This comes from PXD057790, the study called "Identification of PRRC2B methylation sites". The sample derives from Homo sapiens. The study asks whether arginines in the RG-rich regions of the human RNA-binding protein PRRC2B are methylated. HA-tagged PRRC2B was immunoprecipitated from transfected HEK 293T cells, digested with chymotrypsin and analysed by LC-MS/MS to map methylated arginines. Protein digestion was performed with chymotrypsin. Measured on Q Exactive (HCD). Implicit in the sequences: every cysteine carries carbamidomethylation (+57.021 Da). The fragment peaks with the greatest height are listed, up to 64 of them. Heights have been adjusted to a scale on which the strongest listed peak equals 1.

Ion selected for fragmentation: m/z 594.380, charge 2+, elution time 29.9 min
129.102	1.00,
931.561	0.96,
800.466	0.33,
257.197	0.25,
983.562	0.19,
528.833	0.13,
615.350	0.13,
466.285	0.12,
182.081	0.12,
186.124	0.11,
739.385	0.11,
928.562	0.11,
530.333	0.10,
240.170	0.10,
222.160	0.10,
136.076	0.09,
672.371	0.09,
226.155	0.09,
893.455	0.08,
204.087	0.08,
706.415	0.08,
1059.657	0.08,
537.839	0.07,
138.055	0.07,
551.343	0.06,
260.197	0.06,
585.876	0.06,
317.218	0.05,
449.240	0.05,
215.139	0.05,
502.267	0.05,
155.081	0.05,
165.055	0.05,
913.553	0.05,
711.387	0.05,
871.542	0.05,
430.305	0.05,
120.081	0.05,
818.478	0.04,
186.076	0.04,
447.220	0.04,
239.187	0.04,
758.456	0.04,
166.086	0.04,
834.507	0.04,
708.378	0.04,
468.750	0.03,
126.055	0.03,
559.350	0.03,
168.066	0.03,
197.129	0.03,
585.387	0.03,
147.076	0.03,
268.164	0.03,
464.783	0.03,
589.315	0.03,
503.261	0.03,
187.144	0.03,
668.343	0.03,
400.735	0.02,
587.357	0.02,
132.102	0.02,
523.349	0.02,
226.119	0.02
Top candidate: KKPKFELGKL
Estimated confidence: 0.99
Modifications: none
Calculated monoisotopic mass: 1186.7438 Da
Cleavages seen: 9 of 9
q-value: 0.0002
Taxon: Homo sapiens
Precursor neutral mass: 1186.745 Da
Order taken from the database: none
Fragment annotation: 931.561 is y8, 257.197 is b2, 528.833 is b9 2+, 615.350 is PKFEL internal, 466.285 is y8 2+, 186.124 is GK internal, 928.562 is b8, 530.333 is y9 2+, 240.170 is b2-NH3, 672.371 is PKFELG internal, 226.155 is KP internal, 706.415 is y6, 1059.657 is y9, 260.197 is y2, 317.218 is y3, 502.267 is PKFE internal, 913.553 is y8-H2O, 871.542 is b7, 430.305 is y4, 120.081 is imm. F, 239.187 is b2-H2O, 758.456 is b6, 834.507 is y7, 559.350 is y5, 464.783 is b8 2+, 132.102 is y1